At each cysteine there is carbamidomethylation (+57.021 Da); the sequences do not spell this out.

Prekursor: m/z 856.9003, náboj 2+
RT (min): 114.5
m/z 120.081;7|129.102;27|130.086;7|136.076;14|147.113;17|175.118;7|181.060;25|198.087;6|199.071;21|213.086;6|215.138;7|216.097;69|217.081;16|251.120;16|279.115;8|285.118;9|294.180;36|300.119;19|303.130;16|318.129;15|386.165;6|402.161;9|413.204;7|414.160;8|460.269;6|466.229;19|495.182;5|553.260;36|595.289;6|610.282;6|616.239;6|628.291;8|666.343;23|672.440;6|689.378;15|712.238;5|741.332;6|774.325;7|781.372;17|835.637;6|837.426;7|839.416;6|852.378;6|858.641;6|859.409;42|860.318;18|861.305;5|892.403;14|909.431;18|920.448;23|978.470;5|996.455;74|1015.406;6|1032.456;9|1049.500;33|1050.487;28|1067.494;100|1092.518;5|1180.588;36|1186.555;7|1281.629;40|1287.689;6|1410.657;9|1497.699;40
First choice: SQSETLASQDLSGDFK
Chance of being right: 99%
Alternatives: none
Theoretical neutral mass: 1711.7901 Da | Error: -2.3 ppm | Explained intensity: 66% | Bonds covered: 13 of 15 | From protein: Kanadaptin (SLC4A1AP, Q9BWU0) | Protein positions: 6-21 | Organism: Homo sapiens | Precursor neutral mass: 1711.786 Da | Order taken from the database: S1-Q2, G13-D14
Peak assignments:
120.081  immonium F
129.102  y1-18
130.086  y1-17
147.113  y1
198.087  b2-18
199.071  b2-17
215.138  internal TL
216.097  b2
217.081  internal SE
285.118  b3-18
294.180  y2
300.119  internal SET-18
303.130  b3
318.129  internal SET
402.161  internal ASQD
414.160  b4-18
466.229  y4
553.260  y5
628.291  b6-18
666.343  y6
781.372  y7
892.403  y8-17
909.431  y8
996.455  y9
1067.494  y10
1180.588  y11
1281.629  y12
1410.657  y13
1497.699  y14

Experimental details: Species of origin: Homo sapiens. Experimental condition: strain: K562; treatment: none (nuclear proteome); extract: nuclear extract, FASP digest; method: label-free, SAX fractionation; fraction: SAX pH 8. Precursors were fragmented using HCD.